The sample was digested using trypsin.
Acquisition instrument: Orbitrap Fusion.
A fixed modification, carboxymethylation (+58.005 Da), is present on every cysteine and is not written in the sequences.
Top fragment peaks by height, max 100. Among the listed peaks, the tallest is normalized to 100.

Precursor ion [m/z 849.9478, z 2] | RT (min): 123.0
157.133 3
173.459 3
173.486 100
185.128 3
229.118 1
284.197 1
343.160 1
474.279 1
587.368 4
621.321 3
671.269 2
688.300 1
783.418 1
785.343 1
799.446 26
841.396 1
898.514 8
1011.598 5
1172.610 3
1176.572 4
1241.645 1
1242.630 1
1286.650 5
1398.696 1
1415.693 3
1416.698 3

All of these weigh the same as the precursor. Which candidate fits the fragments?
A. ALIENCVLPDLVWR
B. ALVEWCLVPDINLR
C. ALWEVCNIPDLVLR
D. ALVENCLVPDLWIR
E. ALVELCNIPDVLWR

Which one? D, ALVENCLVPDLWIR.

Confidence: 99%
Interpreted peaks:
157.133	a2
185.128	b2
284.197	b3
343.160	internal VEN
474.279	y3
587.368	y4
671.269	b6-NH3
688.300	b6
799.446	y6
898.514	y7
1011.598	y8
1172.610	y9
1286.650	y10
1415.693	y11
1416.698	y11 isotope